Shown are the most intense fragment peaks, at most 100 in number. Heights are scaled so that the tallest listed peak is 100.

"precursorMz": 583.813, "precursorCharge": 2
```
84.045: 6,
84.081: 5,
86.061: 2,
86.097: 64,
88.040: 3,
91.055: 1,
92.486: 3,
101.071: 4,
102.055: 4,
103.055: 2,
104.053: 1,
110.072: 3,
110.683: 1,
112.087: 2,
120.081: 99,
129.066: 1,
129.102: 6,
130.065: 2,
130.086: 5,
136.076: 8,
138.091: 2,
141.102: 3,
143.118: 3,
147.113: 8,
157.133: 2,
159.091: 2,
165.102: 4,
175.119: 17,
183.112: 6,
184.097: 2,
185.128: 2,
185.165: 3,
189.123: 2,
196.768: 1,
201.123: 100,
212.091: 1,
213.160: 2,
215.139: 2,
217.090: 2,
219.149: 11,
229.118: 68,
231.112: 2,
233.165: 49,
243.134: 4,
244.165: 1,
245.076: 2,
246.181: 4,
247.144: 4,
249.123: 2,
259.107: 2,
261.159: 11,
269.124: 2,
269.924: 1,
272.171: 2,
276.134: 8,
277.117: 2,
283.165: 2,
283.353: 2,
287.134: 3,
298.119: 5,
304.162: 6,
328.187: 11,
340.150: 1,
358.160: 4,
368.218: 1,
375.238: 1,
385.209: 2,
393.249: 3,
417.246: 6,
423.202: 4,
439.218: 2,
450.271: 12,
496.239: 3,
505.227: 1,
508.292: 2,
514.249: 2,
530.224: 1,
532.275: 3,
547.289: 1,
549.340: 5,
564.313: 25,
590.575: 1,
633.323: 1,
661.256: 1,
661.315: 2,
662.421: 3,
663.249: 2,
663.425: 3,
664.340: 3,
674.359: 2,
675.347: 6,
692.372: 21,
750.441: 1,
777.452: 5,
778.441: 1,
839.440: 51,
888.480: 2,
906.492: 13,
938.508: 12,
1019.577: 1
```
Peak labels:
175.12 y1 +R
304.16 y2 +E
417.25 y3 +I
564.31 y4 +F
692.37 y5 +Q
839.44 y6 +F
938.51 y7 +V
229.12 b2 +DL
328.19 b3 +V
287.13 y2-NH3
547.29 y4-NH3
674.36 y5-H2O
675.35 y5-NH3
88.04 a1
201.12 a2
185.17 int LV-CO
213.16 int LV
215.14 int IE-CO
219.15 int VF-CO
233.17 int FI-CO
243.13 int IE
247.14 int VF
261.16 int FI
276.13 int FQ
423.20 int FQF
84.05 Imm-E-H2O
86.10 Imm-L/I
101.07 Imm-Q
102.06 Imm-E
112.09 Imm-R-NH3
120.08 Imm-F
Best hit: DLVFQFIER
Match probability: 99%
Modifications: none
Formula: C55H83N13O15
Calculated mass: 1165.6132 Da
Backbone bonds with an ion: 7 of 8
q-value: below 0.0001
Order not shown by the fragments: D1-L2

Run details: Source organism: Dicentrarchus labrax. Conditions of this sample: material: liver; time: 85 days of feeding. For digestion, trypsin was used. Spectrometer: Q Exactive.